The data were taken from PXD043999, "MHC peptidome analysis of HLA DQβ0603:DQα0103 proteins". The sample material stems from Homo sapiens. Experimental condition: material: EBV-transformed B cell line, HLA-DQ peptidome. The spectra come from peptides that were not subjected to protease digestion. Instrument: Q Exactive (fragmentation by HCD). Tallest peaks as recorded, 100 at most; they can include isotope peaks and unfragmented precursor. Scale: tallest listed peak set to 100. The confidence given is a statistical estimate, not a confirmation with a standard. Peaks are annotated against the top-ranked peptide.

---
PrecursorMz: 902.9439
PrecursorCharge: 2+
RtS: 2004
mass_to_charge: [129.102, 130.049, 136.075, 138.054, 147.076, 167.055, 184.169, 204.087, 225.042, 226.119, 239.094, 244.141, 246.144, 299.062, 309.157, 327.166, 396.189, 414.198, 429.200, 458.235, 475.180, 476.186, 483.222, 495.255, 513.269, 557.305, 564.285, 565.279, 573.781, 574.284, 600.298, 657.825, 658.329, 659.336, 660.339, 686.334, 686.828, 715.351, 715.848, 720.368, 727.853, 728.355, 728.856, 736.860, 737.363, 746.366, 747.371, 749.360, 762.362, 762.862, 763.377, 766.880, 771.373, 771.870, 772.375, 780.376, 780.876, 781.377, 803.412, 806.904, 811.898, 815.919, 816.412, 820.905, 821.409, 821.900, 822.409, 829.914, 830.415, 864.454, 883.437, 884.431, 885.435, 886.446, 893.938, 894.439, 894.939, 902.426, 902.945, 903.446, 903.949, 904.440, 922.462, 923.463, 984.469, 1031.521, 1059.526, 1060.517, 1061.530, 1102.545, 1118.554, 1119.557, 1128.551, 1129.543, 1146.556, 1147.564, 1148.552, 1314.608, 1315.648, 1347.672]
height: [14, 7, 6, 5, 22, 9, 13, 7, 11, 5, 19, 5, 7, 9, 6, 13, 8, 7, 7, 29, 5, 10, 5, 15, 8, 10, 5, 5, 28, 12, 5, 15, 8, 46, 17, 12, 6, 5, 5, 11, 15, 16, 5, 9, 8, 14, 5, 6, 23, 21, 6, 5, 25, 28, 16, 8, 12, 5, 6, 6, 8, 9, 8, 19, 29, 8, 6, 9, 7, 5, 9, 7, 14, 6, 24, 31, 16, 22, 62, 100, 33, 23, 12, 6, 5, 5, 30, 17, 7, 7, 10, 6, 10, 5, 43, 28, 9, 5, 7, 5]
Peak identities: 130.049 = y1-NH3, 136.075 = imm. Y, 147.076 = y1, 226.119 = internal PAG, 244.141 = b2, 246.144 = y2, 327.166 = internal PAGT, 414.198 = internal PAGTS, 458.235 = b4, 513.269 = internal PAGTSV, 557.305 = b5, 573.781 = b10++, 574.284 = b10++ iso1, 657.825 = b12++, 658.329 = b12++ iso1, 659.336 = y7, 660.339 = y7 iso1, 686.334 = b13++, 720.368 = b6, 727.853 = b14-H2O++, 728.355 = y8-H2O, 736.860 = b14++, 737.363 = b14++ iso1, 746.366 = y8, 747.371 = y8 iso1, 771.373 = b15-H2O++, 771.870 = b15-NH3++, 772.375 = b15-NH3++ iso1, 780.376 = b15++, 780.876 = b15++ iso1, 781.377 = b15++ iso2, 803.412 = b7-H2O, 820.905 = b16-H2O++, 821.409 = b7, 822.409 = b7 iso1, 829.914 = b16++, 830.415 = b16++ iso1, 883.437 = y9, 893.938 = parent-H2O++, 894.439 = parent-NH3++, 894.939 = parent-NH3++ iso1, 902.945 = parent++, 903.446 = parent++ iso1, 903.949 = parent++ iso2, 922.462 = b8, 923.463 = b8 iso1, 984.469 = y10, 1031.521 = a9, 1059.526 = b9, 1118.554 = a10, 1119.557 = a10 iso1, 1128.551 = b10-H2O, 1146.556 = b10, 1147.564 = b10 iso1, 1347.672 = y13
What it could be:
1) SRVDVYTTHSPAGTSVQ (almost certain, 99%)
Molecular formula: C76H121N23O28
Calculated monoisotopic mass: 1803.8751 Da
Precursor mass error: -1.0 ppm
Explained intensity: 70%
Backbone bonds with an ion: 13 of 16
Protein match: Lysosomal acid lipase/cholesteryl ester hydrolase (LIPA, P38571)
Location: 275-291
Protein's organism: Homo sapiens